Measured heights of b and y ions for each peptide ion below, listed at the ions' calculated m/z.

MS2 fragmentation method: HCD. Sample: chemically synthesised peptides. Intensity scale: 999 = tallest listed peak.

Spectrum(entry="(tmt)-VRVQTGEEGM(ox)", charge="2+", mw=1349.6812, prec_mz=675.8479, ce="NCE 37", ms2=[(166.053, 360, "y1"), (223.075, 290, "y2"), (329.239, 90, "b1"), (352.117, 20, "y3"), (407.261, 50, "b5^2"), (435.772, 110, "b6^2"), (485.340, 130, "b2"), (500.293, 769, "b7^2"), (564.814, 999, "b8^2"), (584.408, 70, "b3"), (593.325, 569, "b9^2"), (639.229, 10, "y6"), (712.467, 100, "b4"), (813.514, 50, "b5"), (870.536, 120, "b6"), (999.578, 380, "b7"), (1128.621, 320, "b8"), (1185.642, 140, "b9")])

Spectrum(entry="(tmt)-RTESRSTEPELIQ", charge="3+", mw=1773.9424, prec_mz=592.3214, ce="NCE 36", ms2=[(147.076, 280, "y1"), (260.160, 70, "y2"), (386.271, 10, "b1"), (430.251, 10, "b5^2"), (580.301, 30, "y10^2"), (588.812, 120, "b8^2"), (616.362, 20, "b3"), (637.339, 30, "b9^2"), (701.860, 999, "b10^2"), (758.402, 500, "b11^2"), (814.944, 110, "b12^2")])

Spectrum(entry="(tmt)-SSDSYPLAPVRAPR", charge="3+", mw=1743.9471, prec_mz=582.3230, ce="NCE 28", ms2=[(175.119, 80, "y1"), (272.172, 30, "y2"), (317.202, 30, "b1"), (343.209, 60, "y3"), (348.219, 140, "y6^2"), (383.738, 70, "y7^2"), (488.806, 200, "y9^2"), (519.261, 490, "b3"), (570.338, 30, "y10^2"), (606.293, 190, "b4"), (613.854, 999, "y11^2"), (695.431, 170, "y6"), (701.880, 60, "b11^2"), (714.883, 90, "y13^2"), (737.399, 50, "b12^2"), (766.468, 70, "y7"), (769.357, 509, "b5"), (785.925, 90, "b13^2"), (979.493, 60, "b7"), (1050.531, 60, "b8")])

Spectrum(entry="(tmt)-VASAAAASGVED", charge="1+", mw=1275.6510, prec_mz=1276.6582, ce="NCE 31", ms2=[(263.087, 20, "y2"), (329.239, 340, "b1"), (400.276, 330, "b2"), (487.308, 310, "b3"), (506.209, 20, "y5"), (558.345, 569, "b4"), (577.246, 20, "y6"), (629.382, 879, "b5"), (648.284, 10, "y7"), (700.419, 999, "b6"), (771.456, 799, "b7"), (858.488, 400, "b8"), (915.510, 290, "b9"), (1014.578, 370, "b10"), (1143.621, 230, "b11")])

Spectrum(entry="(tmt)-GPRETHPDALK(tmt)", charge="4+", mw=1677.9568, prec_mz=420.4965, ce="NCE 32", ms2=[(270.676, 30, "b3^2"), (287.192, 20, "b1"), (303.170, 50, "b6^3"), (335.198, 50, "b4^2"), (373.863, 799, "b8^3"), (376.276, 969, "y1"), (385.722, 130, "b5^2"), (386.742, 260, "y5^2"), (397.542, 110, "b9^3"), (454.251, 999, "b6^2"), (489.360, 410, "y2"), (502.777, 40, "b7^2"), (560.291, 300, "b8^2"), (560.397, 480, "y3"), (595.809, 150, "b9^2"), (652.351, 20, "b10^2"), (675.424, 400, "y4"), (770.436, 30, "b5"), (772.477, 30, "y5")])

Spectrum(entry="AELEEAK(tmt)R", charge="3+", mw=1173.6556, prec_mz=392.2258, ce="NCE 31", ms2=[(175.119, 150, "y1"), (201.087, 150, "b2"), (266.692, 20, "y2^2"), (302.211, 80, "y3^2"), (366.732, 170, "y4^2"), (431.253, 280, "y5^2"), (487.795, 999, "y6^2"), (552.317, 270, "y7^2")])

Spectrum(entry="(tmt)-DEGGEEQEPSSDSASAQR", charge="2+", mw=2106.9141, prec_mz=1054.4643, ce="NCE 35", ms2=[(175.119, 320, "y1"), (303.178, 60, "y2"), (345.197, 589, "b1"), (374.215, 70, "y3"), (461.247, 90, "y4"), (474.240, 350, "b2"), (531.261, 110, "b3"), (532.284, 70, "y5"), (588.283, 110, "b4"), (619.316, 999, "y6"), (717.325, 290, "b5"), (734.343, 60, "y7"), (821.375, 50, "y8"), (846.368, 260, "b6"), (908.407, 30, "y9"), (974.426, 280, "b7"), (1005.460, 669, "y10"), (1103.469, 579, "b8"), (1134.502, 100, "y11"), (1200.522, 20, "b9"), (1262.561, 80, "y12"), (1287.554, 30, "b10"), (1374.586, 20, "b11"), (1391.603, 70, "y13"), (1489.613, 150, "b12"), (1520.646, 20, "y14"), (1577.667, 30, "y15"), (1634.689, 70, "y16"), (1647.682, 20, "b14"), (1734.714, 10, "b15"), (1763.731, 60, "y17"), (1933.810, 20, "b17")])

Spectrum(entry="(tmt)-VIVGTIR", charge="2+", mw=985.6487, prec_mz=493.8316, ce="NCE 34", ms2=[(175.119, 999, "y1"), (288.203, 70, "y2"), (329.239, 509, "b1"), (389.251, 20, "y3"), (442.323, 320, "b2"), (446.272, 120, "y4"), (541.391, 240, "b3"), (545.341, 200, "y5"), (598.413, 280, "b4"), (658.425, 450, "y6"), (699.460, 679, "b5"), (812.544, 150, "b6")])

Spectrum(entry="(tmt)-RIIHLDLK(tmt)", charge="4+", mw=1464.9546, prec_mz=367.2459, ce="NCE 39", ms2=[(193.639, 160, "b1^2"), (250.181, 100, "b2^2"), (250.504, 90, "b4^3"), (306.723, 150, "b3^2"), (326.541, 90, "b6^3"), (375.253, 999, "b4^2"), (376.276, 909, "y1"), (386.271, 110, "b1"), (431.795, 60, "b5^2"), (489.308, 140, "b6^2"), (489.360, 250, "y2"), (499.355, 50, "b2"), (604.387, 140, "y3"), (612.439, 130, "b3"), (749.498, 30, "b4")])